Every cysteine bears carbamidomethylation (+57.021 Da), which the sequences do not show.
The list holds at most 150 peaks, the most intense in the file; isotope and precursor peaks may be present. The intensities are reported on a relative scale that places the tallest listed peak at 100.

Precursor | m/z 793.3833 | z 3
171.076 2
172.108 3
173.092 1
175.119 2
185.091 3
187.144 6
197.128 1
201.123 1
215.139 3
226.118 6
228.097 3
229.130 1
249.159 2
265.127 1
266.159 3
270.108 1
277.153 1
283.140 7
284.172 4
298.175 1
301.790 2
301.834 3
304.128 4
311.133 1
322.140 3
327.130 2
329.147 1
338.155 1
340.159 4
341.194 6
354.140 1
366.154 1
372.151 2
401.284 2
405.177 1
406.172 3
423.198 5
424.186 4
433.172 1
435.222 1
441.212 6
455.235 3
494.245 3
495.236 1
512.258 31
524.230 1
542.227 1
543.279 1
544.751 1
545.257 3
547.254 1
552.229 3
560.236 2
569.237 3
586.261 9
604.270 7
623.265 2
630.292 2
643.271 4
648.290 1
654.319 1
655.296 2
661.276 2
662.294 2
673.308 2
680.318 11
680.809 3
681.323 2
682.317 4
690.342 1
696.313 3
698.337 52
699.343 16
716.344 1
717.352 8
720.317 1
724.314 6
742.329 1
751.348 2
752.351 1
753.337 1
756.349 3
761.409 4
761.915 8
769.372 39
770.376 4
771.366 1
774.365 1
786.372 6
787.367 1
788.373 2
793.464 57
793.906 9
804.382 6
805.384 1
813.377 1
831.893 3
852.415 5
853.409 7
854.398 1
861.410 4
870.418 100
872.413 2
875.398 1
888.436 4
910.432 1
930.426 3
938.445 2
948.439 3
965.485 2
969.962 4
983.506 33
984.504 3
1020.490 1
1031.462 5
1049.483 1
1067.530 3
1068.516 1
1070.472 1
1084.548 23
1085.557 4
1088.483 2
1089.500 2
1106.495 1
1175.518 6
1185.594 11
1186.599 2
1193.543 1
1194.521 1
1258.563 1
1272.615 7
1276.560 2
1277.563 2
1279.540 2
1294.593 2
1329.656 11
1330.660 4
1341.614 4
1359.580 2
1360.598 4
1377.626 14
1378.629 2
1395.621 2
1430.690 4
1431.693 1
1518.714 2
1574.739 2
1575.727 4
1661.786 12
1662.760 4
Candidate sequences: {"GPQGTYLSGSTGSTTITAWGNGHK": "99%"}
Theoretical neutral mass: 2377.1299 Da
Cleavages seen: 20 of 23
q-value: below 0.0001
Source protein: Rhamnogalacturonase A/B/Epimerase-like pectate lyase domain-containing protein (SMACR_03480, A0A8S8ZWV1)
Protein positions: 322-345
Protein's organism: Sordaria macrospora
Measured neutral mass: 2377.128 Da
Order not shown by the fragments: G1-Q3, H23-K24
Marked peaks: internal TA (173.092); internal TI-CO (187.144); internal TI-H2O (197.128); internal LS (201.123); internal TI (215.139); internal PQ (226.118); internal YL-CO (249.159); b3-H2O+ (265.127); y2-H2O+ (266.159); internal YL (277.153); b3+ (283.140); y2+ (284.172); internal GTY-H2O (304.128); internal GTY (322.140); b4+ (340.159); y3+ (341.194); internal GNGH (366.154); b5-H2O+ (423.198); b5-NH3+ (424.186); internal GTYL (435.222); b5+ (441.212); y4+ (455.235); y5-NH3+ (495.236); y5+ (512.258); b6-H2O+ (586.261); b6+ (604.270); y6+ (698.337); y6+ 13C (699.343); b7+ (717.352); y7+ (769.372); y7+ 13C (770.376); b8-H2O+ (786.372); b8+ (804.382); b8+ 13C (805.384); y8-H2O+ (852.415); y8-NH3+ (853.409); b9+ (861.410); y8+ (870.418); b10-H2O+ (930.426); b10+ (948.439); y9-H2O+ (965.485); y9+ (983.506); y9+ 13C (984.504); b11-H2O+ (1031.462); b11+ (1049.483); y10-NH3+ (1067.530); y10+ (1084.548); y10+ 13C (1085.557); b12-H2O+ (1088.483); b12-NH3+ (1089.500); b12+ (1106.495); b13-H2O+ (1175.518); y11+ (1185.594); y11+ 13C (1186.599); b13+ (1193.543); y12+ (1272.615); b14-H2O+ (1276.560); b14-H2O+ 13C (1277.563); b14+ (1294.593); y13+ (1329.656); y13+ 13C (1330.660); b15-H2O+ (1377.626); b15-H2O+ 13C (1378.629); b15+ (1395.621); y14+ (1430.690); y14+ 13C (1431.693); y16+ (1574.739); y17+ (1661.786); b18-H2O+ (1662.760)

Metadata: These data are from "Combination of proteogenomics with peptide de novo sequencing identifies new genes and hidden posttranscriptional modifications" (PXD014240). The sample material stems from Sordaria macrospora. Sample conditions: strain: R19027 (wild type); genotype: wild type; genome: PRJNA391581; material: mycelium; time: 7 days; medium: BMM liquid medium; method: trypsin digestion, pH 8. The sample was digested using trypsin.